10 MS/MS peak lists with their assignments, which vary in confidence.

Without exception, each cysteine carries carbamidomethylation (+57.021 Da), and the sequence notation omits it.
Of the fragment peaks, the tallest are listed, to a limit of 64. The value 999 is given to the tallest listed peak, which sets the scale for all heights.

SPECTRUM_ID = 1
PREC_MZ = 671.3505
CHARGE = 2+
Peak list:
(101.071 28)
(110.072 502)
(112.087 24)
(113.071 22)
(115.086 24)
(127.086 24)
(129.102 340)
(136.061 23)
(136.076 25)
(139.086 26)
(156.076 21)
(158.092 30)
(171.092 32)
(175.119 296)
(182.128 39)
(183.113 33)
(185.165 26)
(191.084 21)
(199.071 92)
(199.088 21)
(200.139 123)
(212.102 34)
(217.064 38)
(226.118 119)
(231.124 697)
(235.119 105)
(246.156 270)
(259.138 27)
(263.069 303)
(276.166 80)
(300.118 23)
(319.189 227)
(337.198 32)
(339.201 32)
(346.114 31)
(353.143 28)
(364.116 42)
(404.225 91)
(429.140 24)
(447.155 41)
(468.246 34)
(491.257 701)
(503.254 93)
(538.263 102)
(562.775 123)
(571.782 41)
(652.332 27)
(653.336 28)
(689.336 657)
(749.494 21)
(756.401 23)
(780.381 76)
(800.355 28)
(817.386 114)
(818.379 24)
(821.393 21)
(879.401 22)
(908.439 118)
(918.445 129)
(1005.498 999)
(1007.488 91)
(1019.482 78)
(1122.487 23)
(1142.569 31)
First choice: AKHPQLEYEAR - high
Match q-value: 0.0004
Species: Neurospora crassa
Residues the ladder does not order: A1-K2, L6-E7, Y8-E9
Peak labels: y1+ +R (175.119), y2+ +A (246.156), y4+ +YE (538.263), y6+ +LE (780.381), y7+ +Q (908.439), y8+ +P (1005.498), y8++ (503.254), y9++ +H (571.782), b2+ +AK (200.139), b3+ +H (337.198), y1-NH3+ (158.092), y9-H2O++ (562.775), b2-H2O+ (182.128), b2-NH3+ (183.113), b3-H2O+ (319.189), internal PQ (226.118), internal HP (235.119), internal PQL (339.201), internal PQLE (468.246), Imm-Q (101.071), Imm-H (110.072), Imm-R-NH3 (112.087), Imm-Y (136.076)

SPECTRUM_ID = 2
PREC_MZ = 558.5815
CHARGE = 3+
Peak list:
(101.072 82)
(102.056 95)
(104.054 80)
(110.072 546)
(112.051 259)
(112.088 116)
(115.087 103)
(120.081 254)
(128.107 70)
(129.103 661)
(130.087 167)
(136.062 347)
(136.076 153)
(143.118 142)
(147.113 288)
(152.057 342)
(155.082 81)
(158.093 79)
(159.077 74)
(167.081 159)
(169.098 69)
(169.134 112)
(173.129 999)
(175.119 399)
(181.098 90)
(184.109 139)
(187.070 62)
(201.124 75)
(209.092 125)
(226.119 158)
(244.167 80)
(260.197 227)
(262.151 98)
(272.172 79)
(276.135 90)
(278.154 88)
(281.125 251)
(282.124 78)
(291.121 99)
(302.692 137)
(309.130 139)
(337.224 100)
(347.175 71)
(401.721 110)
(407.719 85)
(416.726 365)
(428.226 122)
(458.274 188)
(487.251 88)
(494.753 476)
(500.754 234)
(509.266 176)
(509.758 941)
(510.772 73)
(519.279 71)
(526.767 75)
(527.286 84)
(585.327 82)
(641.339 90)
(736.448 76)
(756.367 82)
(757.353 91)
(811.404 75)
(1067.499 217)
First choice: SINGHPVDDNS(+79.97)PVSR - fairly high
Species: Neurospora crassa
Residues the ladder does not order: S1-I2, N3-S11, P12-V13
Peak labels: y1+ +R (175.119), y2+ +S (262.151), y4+ +PV (458.274), b2+ +SI (201.124), y1-NH3+ (158.093), y5-H3PO4+ (527.286), y6-H3PO4+ (641.339), y7-H3PO4+ (756.367), y10-H3PO4+ (1067.499), a2+ (173.129), internal NGH (309.130), Imm-H (110.072), Imm-R-NH3 (112.088)

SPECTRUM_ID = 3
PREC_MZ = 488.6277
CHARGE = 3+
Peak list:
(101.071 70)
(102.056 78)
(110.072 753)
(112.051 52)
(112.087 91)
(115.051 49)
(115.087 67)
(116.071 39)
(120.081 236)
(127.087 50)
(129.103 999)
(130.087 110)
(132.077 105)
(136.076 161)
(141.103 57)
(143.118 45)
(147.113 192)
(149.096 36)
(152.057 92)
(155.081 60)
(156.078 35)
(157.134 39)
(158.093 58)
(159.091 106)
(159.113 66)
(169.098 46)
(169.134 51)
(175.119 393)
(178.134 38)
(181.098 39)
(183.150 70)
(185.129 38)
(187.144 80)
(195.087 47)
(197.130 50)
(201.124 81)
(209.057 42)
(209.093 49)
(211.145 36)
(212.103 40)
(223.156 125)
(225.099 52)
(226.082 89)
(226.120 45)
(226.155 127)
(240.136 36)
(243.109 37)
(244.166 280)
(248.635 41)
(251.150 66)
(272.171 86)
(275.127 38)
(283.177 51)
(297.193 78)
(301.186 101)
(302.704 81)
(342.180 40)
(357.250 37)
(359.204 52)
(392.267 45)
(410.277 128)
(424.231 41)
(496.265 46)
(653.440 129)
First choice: NQNGLGVKPAKLPK - fairly high
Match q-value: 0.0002
Species: Neurospora crassa
Residues the ladder does not order: N1-Q2, N3-K8, P9-K11
Peak labels: y1+ +K (147.113), y2+ +P (244.166), y3+ +L (357.250), y6+ +PAK (653.440), b2+ +NQ (243.109), y1-H2O+ (129.103), y1-NH3+ (130.087), y2-H2O+ (226.155), b2-H2O+ (225.099), b2-NH3+ (226.082), Imm-Q (101.071)

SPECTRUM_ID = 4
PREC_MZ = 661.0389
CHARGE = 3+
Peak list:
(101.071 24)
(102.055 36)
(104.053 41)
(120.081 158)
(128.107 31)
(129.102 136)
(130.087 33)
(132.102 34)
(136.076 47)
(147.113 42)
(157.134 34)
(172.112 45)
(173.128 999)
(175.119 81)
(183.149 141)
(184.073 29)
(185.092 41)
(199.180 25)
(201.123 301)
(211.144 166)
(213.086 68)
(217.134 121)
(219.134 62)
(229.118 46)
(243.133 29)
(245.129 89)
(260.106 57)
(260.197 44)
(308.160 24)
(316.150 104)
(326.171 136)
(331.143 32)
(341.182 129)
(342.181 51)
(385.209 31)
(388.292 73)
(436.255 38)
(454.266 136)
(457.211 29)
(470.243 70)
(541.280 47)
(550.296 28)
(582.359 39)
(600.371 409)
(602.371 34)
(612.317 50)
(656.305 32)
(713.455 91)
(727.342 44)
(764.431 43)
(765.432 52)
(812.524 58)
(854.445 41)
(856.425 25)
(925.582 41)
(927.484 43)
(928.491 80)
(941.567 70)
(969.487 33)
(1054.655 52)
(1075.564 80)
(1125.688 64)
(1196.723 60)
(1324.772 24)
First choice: SLDPLMQAALEVIPDKLK - high
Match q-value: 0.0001
Species: Neurospora crassa
Residues the ladder does not order: S1-L2, P4-M6, P14-D15
Peak labels: y1+ +K (147.113), y2+ +L (260.197), y3+ +K (388.292), y5+ +PD (600.371), y6+ +I (713.455), y7+ +V (812.524), y8+ +E (941.567), y9+ +L (1054.655), y10+ +A (1125.688), y11+ +A (1196.723), y12+ +Q (1324.772), b2+ +SL (201.123), b3+ +D (316.150), b8+ (856.425), y1-H2O+ (129.102), y1-NH3+ (130.087), y5-H2O+ (582.359), a2+ (173.128), internal PL-CO (183.149), internal DP-CO (185.092), internal PL (211.144), internal DP (213.086), internal LD (229.118), internal LE (243.133), internal MQ (260.106), internal LDP (326.171), internal MQA (331.143), internal PDK (341.182), internal AALE (385.209), internal IPDK (454.266), internal DPLM (457.211), internal PLMQ (470.243), internal PLMQA (541.280), internal PLMQAA (612.317), Imm-Q (101.071), Imm-E (102.055), Imm-M (104.053)

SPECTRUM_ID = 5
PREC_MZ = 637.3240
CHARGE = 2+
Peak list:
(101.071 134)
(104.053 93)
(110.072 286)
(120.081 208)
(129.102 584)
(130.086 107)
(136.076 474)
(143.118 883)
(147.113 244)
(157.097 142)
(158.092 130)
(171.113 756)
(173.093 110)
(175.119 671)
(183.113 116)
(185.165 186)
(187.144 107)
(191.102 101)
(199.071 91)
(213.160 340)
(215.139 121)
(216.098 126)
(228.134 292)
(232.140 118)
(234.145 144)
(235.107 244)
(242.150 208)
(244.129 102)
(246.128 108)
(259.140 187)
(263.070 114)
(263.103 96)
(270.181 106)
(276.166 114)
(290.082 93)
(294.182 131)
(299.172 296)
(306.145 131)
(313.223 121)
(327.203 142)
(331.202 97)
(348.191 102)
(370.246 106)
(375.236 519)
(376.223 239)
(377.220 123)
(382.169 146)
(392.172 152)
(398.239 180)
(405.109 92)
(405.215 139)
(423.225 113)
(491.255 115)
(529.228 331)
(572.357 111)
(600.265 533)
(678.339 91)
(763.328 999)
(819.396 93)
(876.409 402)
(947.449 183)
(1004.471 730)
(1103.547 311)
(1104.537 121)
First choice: AVVGAIYAHCGR - high
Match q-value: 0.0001
Species: Neurospora crassa
Residues the ladder does not order: A1-V2
Peak labels: y1+ +R (175.119), y2+ +G (232.140), y3+ +C (392.172), y4+ +H (529.228), y5+ +A (600.265), y6+ +Y (763.328), y6++ (382.169), y7+ +I (876.409), y8+ +A (947.449), y9+ +G (1004.471), y10+ +V (1103.547), b2+ +AV (171.113), b3+ +V (270.181), b4+ +G (327.203), b5+ +A (398.239), y1-NH3+ (158.092), a2+ (143.118), a5+ (370.246), internal VG-CO (129.102), internal VG (157.097), internal VGA (228.134), internal YA (235.107), internal GAI (242.150), internal AIY (348.191), internal GAIY (405.215), Imm-H (110.072), Imm-Y (136.076)

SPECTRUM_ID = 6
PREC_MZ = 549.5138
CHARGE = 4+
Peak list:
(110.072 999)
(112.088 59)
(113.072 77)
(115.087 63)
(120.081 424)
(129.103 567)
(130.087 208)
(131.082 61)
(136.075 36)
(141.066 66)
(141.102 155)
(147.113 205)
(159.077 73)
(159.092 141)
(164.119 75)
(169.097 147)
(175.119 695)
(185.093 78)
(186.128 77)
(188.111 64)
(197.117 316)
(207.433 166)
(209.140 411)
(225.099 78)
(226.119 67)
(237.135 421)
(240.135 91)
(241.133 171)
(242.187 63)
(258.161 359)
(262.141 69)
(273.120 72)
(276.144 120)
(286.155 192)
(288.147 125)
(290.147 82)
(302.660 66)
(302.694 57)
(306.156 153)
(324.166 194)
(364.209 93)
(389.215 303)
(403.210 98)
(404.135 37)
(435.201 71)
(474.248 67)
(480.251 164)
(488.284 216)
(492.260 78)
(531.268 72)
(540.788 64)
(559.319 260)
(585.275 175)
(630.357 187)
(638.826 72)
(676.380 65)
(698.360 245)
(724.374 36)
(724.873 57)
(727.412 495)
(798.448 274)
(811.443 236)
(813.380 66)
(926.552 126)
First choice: HVSPAGTGNGS(+79.97)SHKAPAAVVDR - low / HVSPAGTGNGSS(+79.97)HKAPAAVVDR - very low / HVSPAGT(+79.97)GNGSSHKAPAAVVDR - very low / HVS(+79.97)PAGTGNGSSHKAPAAVVDR - very low
The site of the modification is ambiguous.
Species: Neurospora crassa
Peak labels under the best match: y1+ +R (175.119), y2+ +D (290.147), y3+ +V (389.215), y4+ +V (488.284), y5+ +A (559.319), y6+ +A (630.357), y7+ +P (727.412), y7++ (364.209), y8+ +A (798.448), y9+ +K (926.552), b2+ +HV (237.135), b3+ +S (324.166), b5+ +PA (492.260), y2-NH3+ (273.120), y15-H3PO4++ (724.374), b3-H2O+ (306.156), b4-H2O+ (403.210), b5-H2O+ (474.248), b6-H2O+ (531.268), a2+ (209.140), internal GT-CO (131.082), internal GT-H2O (141.066), internal PA-CO (141.102), internal GT (159.077), internal PA (169.097), internal SP (185.093), internal SH (225.099), internal PAG (226.119), internal APA (240.135), Imm-H (110.072), Imm-R-NH3 (112.088), y15-H3PO4++ M+1 (724.873)

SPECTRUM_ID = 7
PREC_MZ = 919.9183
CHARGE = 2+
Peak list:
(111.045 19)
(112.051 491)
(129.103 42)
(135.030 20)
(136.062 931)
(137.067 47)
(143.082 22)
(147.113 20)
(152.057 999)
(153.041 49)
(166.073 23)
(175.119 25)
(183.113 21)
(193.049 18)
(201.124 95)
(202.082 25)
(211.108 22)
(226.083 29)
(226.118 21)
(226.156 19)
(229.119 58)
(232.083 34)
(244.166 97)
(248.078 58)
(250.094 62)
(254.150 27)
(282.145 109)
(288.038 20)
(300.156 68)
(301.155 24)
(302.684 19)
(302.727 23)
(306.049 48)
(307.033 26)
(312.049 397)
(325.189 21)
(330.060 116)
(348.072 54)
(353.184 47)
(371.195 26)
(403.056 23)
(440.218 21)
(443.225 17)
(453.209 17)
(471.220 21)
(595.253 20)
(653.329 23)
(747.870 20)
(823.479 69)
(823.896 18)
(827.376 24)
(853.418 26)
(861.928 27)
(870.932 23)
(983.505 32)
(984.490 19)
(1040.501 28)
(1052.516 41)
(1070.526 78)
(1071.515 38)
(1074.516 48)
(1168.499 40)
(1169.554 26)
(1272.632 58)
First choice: EVAASNVSGGESRPSS(+79.97)PK - medium / EVAASNVSGGESRPS(+79.97)SPK - very low
The site of the modification is ambiguous.
Species: Neurospora crassa
Peak labels under the best match: y1+ +K (147.113), y2+ +P (244.166), y5+ +PSS(+79.97) (595.253), y11+ (1168.499), b2+ +EV (229.119), b3+ +A (300.156), b4+ +A (371.195), y1-H2O+ (129.103), y2-H2O+ (226.156), y11-H3PO4+ (1070.526), b2-H2O+ (211.108), b3-H2O+ (282.145), b4-H2O+ (353.184), b5-H2O+ (440.218), b7-H2O+ (653.329), a2+ (201.124), prec-H3PO4++ (870.932)

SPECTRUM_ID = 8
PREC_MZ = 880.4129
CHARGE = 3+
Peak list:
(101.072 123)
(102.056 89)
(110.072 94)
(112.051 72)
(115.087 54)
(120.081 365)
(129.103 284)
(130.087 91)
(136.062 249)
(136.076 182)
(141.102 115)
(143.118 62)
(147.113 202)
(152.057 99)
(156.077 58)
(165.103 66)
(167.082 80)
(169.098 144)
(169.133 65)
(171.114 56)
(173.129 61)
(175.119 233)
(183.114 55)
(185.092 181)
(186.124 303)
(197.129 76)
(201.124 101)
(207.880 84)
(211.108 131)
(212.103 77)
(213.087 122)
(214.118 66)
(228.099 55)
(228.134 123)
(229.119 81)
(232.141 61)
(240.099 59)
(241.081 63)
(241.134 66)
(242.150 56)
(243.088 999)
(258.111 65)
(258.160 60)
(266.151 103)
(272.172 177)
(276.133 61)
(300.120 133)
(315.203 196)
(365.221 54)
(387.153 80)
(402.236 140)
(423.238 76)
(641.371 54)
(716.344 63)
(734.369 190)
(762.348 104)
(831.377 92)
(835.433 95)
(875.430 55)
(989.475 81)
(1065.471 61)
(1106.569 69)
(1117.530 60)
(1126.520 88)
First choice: (+42.01)-SVQTS(+79.97)PSKQVTSGIQNLNMDSPAK - low / (+42.01)-SVQTSPS(+79.97)KQVTSGIQNLNMDSPAK - very low / (+42.01)-SVQT(+79.97)SPSKQVTSGIQNLNMDSPAK - very low / (+42.01)-SVQTSPSKQVTS(+79.97)GIQNLNMDSPAK - very low
The site of the modification is ambiguous.
Species: Neurospora crassa
Peak labels under the best match: y1+ +K (147.113), y3+ +PA (315.203), y4+ +S (402.236), y7+ +NMD (762.348), y8+ +L (875.430), y9+ +N (989.475), y10+ +Q (1117.530), b2+ +(+42.01)-SV (229.119), b9+ (1065.471), y1-H2O+ (129.103), y1-NH3+ (130.087), b2-H2O+ (211.108), a1+ (102.056), a2+ (201.124), Imm-Q (101.072)

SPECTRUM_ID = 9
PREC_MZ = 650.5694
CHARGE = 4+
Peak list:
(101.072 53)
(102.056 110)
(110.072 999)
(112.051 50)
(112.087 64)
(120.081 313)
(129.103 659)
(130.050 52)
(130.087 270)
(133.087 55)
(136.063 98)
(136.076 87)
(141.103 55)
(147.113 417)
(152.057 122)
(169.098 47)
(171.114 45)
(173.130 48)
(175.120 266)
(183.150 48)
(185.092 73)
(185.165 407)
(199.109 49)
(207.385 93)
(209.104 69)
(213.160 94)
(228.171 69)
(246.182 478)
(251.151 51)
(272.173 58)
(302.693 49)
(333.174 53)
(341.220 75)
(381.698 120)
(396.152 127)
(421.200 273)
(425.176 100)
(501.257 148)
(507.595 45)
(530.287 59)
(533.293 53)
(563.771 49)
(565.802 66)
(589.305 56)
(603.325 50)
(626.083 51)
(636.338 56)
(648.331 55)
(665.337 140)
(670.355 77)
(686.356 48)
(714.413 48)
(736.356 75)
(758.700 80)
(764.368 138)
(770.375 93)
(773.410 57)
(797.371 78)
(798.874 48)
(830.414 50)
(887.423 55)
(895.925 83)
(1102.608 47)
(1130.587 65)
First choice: (+42.01)-SEHLRPPISAPSHS(+79.97)PTLHATDVK - low / (+42.01)-SEHLRPPISAPS(+79.97)HSPTLHATDVK - very low / (+42.01)-SEHLRPPISAPSHSPT(+79.97)LHATDVK - very low
The site of the modification is ambiguous.
Species: Neurospora crassa
Peak labels under the best match: y1+ +K (147.113), y2+ +V (246.182), y5+ +ATD (533.293), y6+ +H (670.355), b1+ +(+42.01)-S (130.050), b3+ +EH (396.152), b5+ +LR (665.337), b5++ (333.174), b6++ +P (381.698), b9++ +PIS (530.287), b10+ +A (1130.587), b10++ (565.802), y1-H2O+ (129.103), y1-NH3+ (130.087), y2-H2O+ (228.171), y13-H3PO4++ (686.356), a1+ (102.056), a10+ (1102.608), prec-H3PO4++++ (626.083), internal HATD (425.176), Imm-H (110.072), Imm-R-NH3 (112.087)

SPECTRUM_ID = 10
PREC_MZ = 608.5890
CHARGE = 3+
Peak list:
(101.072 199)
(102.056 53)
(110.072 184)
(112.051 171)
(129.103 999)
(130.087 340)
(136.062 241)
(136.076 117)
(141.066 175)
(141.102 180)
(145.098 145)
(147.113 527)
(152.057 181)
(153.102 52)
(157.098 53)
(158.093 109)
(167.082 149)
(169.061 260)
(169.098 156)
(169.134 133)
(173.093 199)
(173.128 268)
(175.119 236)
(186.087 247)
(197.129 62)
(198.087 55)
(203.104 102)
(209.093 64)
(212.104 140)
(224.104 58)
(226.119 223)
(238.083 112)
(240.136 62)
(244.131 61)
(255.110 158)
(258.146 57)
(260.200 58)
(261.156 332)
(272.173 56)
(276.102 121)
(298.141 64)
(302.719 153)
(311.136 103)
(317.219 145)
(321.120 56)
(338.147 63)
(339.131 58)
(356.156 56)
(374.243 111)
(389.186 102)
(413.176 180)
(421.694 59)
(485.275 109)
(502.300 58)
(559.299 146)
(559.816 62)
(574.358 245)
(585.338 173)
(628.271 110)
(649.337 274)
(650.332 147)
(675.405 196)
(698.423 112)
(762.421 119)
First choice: TERDS(+79.97)GQS(+79.97)QTGSLGLK - low / T(+79.97)ERDSGQS(+79.97)QTGSLGLK - very low
The site of the modification is ambiguous.
Species: Neurospora crassa
Peak labels under the best match: y1+ +K (147.113), y2+ +L (260.200), y3+ +G (317.219), y6+ +GSL (574.358), y7+ +T (675.405), y1-H2O+ (129.103), y1-NH3+ (130.087), b6-H3PO4+ (628.271), a2+ (203.104), Imm-Q (101.072), Imm-E (102.056)

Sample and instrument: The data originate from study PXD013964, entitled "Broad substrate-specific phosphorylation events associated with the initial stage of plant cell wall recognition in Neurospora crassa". The sample was prepared from Neurospora crassa. Cleavage enzyme: trypsin. Instrument used: Q Exactive.